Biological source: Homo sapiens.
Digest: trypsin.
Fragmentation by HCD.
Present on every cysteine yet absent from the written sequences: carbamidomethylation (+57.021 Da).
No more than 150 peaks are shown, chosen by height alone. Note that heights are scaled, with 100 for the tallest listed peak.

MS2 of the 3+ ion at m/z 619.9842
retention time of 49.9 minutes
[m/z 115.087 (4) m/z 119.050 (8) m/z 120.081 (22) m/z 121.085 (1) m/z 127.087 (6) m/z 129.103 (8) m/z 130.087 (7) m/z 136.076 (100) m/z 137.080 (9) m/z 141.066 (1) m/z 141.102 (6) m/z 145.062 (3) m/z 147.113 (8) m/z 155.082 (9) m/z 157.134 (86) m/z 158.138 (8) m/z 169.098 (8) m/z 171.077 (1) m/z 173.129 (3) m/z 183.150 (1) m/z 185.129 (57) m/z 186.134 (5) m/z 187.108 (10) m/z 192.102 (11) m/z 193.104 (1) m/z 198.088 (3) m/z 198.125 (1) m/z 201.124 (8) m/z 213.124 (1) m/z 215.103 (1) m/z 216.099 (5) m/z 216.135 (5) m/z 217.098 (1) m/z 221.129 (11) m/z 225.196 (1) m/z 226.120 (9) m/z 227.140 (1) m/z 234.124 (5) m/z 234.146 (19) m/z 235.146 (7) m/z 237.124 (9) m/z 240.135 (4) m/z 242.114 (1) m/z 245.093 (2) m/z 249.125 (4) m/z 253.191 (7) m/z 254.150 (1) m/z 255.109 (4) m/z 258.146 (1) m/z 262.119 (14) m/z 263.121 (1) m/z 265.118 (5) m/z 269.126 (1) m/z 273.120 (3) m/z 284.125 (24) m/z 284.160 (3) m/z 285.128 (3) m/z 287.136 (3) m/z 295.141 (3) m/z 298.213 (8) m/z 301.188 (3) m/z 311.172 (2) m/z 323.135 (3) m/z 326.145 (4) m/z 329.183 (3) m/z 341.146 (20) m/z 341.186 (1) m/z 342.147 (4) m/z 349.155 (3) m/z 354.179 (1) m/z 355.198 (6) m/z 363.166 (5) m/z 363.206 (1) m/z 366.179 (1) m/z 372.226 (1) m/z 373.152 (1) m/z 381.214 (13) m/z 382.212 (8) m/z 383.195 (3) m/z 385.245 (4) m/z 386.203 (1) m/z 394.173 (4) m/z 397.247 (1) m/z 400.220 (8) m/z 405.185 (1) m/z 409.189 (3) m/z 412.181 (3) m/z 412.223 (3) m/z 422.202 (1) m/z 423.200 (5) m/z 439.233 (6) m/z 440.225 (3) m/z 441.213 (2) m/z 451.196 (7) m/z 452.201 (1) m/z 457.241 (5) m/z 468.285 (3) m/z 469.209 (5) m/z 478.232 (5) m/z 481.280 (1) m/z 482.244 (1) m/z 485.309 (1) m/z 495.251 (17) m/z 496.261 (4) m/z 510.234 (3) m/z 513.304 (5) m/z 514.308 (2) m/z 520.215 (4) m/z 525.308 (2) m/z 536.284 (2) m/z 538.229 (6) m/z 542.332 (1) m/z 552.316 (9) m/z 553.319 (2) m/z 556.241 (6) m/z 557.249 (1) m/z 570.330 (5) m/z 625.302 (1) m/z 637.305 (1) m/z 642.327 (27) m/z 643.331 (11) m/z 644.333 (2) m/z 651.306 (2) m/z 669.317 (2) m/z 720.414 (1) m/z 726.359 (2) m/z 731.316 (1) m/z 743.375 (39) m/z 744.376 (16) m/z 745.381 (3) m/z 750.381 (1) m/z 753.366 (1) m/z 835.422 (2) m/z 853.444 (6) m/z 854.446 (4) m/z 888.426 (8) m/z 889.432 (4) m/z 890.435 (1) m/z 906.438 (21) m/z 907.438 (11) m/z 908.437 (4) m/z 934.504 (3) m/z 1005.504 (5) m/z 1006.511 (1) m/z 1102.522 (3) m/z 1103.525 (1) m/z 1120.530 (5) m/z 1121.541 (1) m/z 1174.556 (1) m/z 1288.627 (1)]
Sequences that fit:
1) ALLSGAGPADVYTFNFSK, high, 99%
Mods: none
Chemical formula: C86H128N20O26
Precursor mass error: -0.1 ppm
Matched intensity: 78%
Cleavages seen: 13 of 17
Protein: DNA repair protein XRCC4 (XRCC4, Q13426)
Location: 73-90
Observed mass: 1856.931 Da
Order not fixed by the main ion series: A1-L2, G5-A6, P8-A9, F14-N15
Assignments:
mz,ion
147.113,y1
234.146,y2
381.214,y3
642.327,y5
743.375,y6
906.438,y7
1005.504,y8
1120.530,y9
1288.627,y11
185.129,b2
298.213,b3
385.245,b4
513.304,b6
570.330,b7
853.444,b10
129.103,y1-H2O
130.087,y1-NH3
216.135,y2-H2O
363.206,y3-H2O
478.232,y4-NH3
625.302,y5-NH3
888.426,y7-H2O
1102.522,y9-H2O
552.316,b7-H2O
934.504,b11-H2O
157.134,a2
485.309,a6
542.332,a7
127.087,int GP-CO
141.102,int PA-CO
145.062,int SG
155.082,int GP
169.098,int PA
173.129,int LS-CO
187.108,int DV-CO
198.088,int SGA-H2O
201.124,int LS
215.103,int DV
216.099,int SGA
221.129,int TF-CO
226.120,int AGP
234.124,int FN-CO
237.124,int YT-CO
240.135,int LSG-H2O
249.125,int TF
258.146,int LSG
262.119,int FN
265.118,int YT
273.120,int SGAG
284.125,int PAD
329.183,int LSGA
341.146,int GPAD
363.166,int TFN
383.195,int PADV
409.189,int FNF
510.234,int TFNF
120.081,Imm-F
136.076,Imm-Y
121.085,Imm-F 13C
137.080,Imm-Y 13C
158.138,a2 13C
186.134,b2 13C
263.121,int FN 13C
285.128,int PAD 13C
342.147,int GPAD 13C
514.308,b6 13C
553.319,b7-H2O 13C
643.331,y5 13C
644.333,y5 13C2
744.376,y6 13C
745.381,y6 13C2
854.446,b10 13C
889.432,y7-H2O 13C
890.435,y7-H2O 13C2
907.438,y7 13C
908.437,y7 13C2
1006.511,y8 13C
1103.525,y9-H2O 13C
1121.541,y9 13C